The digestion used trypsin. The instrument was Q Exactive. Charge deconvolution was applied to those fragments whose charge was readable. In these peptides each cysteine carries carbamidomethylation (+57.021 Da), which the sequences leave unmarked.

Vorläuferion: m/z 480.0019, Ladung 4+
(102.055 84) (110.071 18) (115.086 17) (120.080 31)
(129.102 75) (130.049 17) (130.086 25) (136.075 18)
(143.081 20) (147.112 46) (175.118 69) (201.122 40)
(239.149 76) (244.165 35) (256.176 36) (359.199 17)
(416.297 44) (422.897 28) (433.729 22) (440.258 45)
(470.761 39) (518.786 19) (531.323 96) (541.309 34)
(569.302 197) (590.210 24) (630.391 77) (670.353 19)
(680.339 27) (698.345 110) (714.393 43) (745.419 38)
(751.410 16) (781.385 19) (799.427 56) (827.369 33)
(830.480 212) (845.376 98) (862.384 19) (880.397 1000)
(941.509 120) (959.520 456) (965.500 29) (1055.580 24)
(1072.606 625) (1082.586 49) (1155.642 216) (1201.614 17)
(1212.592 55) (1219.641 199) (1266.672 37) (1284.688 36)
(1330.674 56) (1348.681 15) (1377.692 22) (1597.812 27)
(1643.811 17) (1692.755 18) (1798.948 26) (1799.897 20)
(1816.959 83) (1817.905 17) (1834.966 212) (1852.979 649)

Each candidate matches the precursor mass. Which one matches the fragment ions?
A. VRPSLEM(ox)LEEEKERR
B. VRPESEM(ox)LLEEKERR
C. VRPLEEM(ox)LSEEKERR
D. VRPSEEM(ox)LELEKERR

Pick D, VRPSEEM(ox)LELEKERR. How many b and y ions does each candidate match? 5 for A, 11 for B, 4 for C and 13 for D.

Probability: 0.99
Identified fragments: 175.12 (y1); 359.20 (y5(2+)); 830.48 (y6); 959.52 (y7); 1072.61 (y8); 1219.64 (y9); 1348.68 (y10); 1817.91 (y14); 256.18 (b2); 440.26 (b4); 569.30 (b5); 698.35 (b6); 845.38 (b7); 941.51 (y7-H2O); 1055.58 (y8-NH3); 1155.64 (y9-CH4SO); 1284.69 (y10-CH4SO); 1330.67 (y10-H2O); 1597.81 (y13-CH4SO); 1643.81 (y13-H2O); 1799.90 (y14-H2O); 239.15 (b2-NH3); 120.08 (b2-NH3(2+)); 680.34 (b6-H2O); 827.37 (b7-H2O); 541.31 (a5); 670.35 (a6); 590.21 (int(PSEEM(ox))); 102.06 (Imm-E)